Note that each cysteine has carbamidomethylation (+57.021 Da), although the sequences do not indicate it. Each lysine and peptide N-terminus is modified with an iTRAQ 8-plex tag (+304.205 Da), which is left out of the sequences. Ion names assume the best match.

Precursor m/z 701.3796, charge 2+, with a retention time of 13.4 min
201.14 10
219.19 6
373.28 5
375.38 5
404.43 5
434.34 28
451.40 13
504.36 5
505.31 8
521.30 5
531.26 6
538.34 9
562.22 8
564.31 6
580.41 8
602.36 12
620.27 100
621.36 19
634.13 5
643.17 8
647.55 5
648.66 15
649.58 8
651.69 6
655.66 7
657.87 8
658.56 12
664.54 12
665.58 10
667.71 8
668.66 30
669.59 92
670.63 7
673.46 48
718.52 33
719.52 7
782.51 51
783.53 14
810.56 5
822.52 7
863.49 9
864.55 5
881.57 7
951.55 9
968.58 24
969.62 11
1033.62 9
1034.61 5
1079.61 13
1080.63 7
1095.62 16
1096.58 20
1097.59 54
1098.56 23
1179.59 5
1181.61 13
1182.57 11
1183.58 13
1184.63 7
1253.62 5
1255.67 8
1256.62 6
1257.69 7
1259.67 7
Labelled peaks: 434.34 [b1] | 451.40 [y1] | 505.31 [b2] | 521.30 [y2-NH3] | 538.34 [y2] | 602.36 [b3-H2O] | 620.27 [b3] | 621.36 [b3 isotope] | 782.51 [y4] | 783.53 [y4 isotope] | 951.55 [b6] | 968.58 [y6] | 969.62 [y6 isotope]
Call: EADPM(ox)SK
Match probability: 0.95
Next best: none
Modifications: oxidation on M5
Error: +1.1 ppm
Explained intensity: 32%
Bonds covered: 5 of 6
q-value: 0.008
Stretches of unproven order: P4-M5

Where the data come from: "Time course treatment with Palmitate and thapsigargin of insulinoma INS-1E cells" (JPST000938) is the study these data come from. The sample was obtained from Rattus rattus. Experimental condition: material: INS-1E insulinoma cells; strain: INS-1E. For digestion, trypsin was used. These are CID spectra acquired on LTQ Orbitrap Velos. Fragment masses are of low resolution, good to about 0.5 m/z.